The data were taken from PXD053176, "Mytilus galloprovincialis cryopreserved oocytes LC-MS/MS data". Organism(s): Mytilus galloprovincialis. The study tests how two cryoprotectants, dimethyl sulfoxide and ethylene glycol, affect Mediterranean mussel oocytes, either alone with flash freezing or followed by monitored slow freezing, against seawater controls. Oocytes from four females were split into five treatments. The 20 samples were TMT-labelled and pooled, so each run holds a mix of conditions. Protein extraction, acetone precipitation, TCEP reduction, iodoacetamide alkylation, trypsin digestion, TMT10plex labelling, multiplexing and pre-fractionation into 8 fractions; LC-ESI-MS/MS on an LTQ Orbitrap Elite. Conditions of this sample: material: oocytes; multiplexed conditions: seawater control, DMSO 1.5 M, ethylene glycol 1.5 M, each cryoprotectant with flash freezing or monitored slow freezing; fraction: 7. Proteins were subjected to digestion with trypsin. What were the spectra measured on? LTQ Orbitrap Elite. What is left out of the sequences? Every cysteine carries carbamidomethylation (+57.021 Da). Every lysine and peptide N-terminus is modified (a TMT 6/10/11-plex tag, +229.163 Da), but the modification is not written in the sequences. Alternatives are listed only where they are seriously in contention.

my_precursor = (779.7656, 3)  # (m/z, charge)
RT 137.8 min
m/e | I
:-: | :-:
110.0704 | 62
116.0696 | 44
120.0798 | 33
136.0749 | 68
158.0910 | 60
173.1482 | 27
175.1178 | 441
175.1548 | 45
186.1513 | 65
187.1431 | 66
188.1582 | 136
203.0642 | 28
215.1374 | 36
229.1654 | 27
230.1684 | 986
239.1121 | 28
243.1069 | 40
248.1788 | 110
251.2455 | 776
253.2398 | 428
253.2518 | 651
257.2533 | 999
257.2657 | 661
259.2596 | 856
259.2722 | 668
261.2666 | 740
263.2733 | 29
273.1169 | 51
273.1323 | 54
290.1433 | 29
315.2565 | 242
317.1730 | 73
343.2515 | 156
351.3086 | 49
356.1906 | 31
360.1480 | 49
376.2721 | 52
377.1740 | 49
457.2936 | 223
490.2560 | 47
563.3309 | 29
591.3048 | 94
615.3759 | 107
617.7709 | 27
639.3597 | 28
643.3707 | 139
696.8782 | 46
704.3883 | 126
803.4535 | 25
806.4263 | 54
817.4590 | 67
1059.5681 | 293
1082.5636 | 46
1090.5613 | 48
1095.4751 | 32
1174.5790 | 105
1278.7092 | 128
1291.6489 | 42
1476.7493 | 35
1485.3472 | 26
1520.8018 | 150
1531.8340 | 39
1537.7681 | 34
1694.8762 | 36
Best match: INWYKDNQLITISN(deam)R [99%]
Formula: C100[13C]8H171N25[15N]2O30
Monoisotopic mass: 2336.2894 Da
Error: -6.2 ppm
Matched intensity: 34%
Backbone bonds with an ion: 14 of 14
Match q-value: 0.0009
Protein match: Obscurin-RhoGEF (MGAL_10B050380, A0A8B6D3Z8)
Protein positions: 2173-2187
Stretches of unproven order: none
Assigned peaks: Imm-Y 136.0749 | y1-NH3 158.0910 | y1 175.1178 | intact tag 230.1684 | y2-NH3 273.1169 | y2 290.1433 | a1 315.2565 | b1 343.2515 | int. NQL 356.1906 | y3-NH3 360.1480 | y3 377.1740 | b2 457.2936 | y4 490.2560 | y5 591.3048 | a3 615.3759 | b3 643.3707 | b7 2+ 696.8782 | y6 704.3883 | b4 806.4263 | b9 2+ 817.4590 | y9 1059.5681 | y10 1174.5790 | b6 1278.7092 | b8 1520.8018 | y11 1531.8340